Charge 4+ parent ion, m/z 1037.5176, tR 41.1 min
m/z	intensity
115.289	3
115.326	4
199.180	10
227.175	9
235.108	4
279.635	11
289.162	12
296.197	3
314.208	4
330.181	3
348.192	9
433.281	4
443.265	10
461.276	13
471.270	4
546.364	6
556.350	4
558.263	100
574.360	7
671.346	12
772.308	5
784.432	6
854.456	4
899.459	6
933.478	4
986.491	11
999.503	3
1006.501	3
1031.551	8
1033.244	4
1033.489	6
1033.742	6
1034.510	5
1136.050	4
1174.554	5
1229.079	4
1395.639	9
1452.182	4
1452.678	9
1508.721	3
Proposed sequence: LLSFLPSNNTEEPPHKLNTPLDLSADEGMSDLIPGDNR (0.90)
Modified residues: none
Calculated mass: 4146.0216 Da
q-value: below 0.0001
Source protein: Carboxyl transferase (Amuc_0201, B2UM96)
Residues: 245-282
Taxon: Akkermansia muciniphila
Neutral mass: 4146.041 Da
Stretches of unproven order: P6-E27, G28-M29, P34-D36, N37-R38
Fragment assignments:
115.289	3	?
115.326	4	?
199.180	10	a(2)
227.175	9	b(2)
235.108	4	int. SF
279.635	11	y(5)++
289.162	12	y(2)
296.197	3	b(3)-H2O
314.208	4	b(3)
330.181	3	int. LSF-H2O
348.192	9	int. LSF
433.281	4	a(4)
443.265	10	b(4)-H2O
461.276	13	b(4)
471.270	4	?
546.364	6	a(5)
556.350	4	b(5)-H2O
558.263	100	y(5)
574.360	7	b(5)
671.346	12	y(6)
772.308	5	?
784.432	6	y(7)
854.456	4	?
899.459	6	y(8)
933.478	4	?
986.491	11	y(9)
999.503	3	?
1006.501	3	?
1031.551	8	?
1033.244	4	?
1033.489	6	?
1033.742	6	?
1034.510	5	?
1136.050	4	?
1174.554	5	y(11)
1229.079	4	?
1395.639	9	?
1452.182	4	?
1452.678	9	?
1508.721	3	?

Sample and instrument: Sample origin: Akkermansia muciniphila ATCC BAA-835. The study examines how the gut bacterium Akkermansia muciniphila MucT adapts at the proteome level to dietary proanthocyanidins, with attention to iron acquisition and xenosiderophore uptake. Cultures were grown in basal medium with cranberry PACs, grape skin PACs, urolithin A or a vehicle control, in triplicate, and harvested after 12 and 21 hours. Sample details: strain: MucT (ATCC BAA-835); material: cells; medium: basal medium; treatment: vehicle control; time: 21 h. The peptides come from proteins digested with trypsin. Instrument and fragmentation method: Orbitrap Exploris 480, HCD.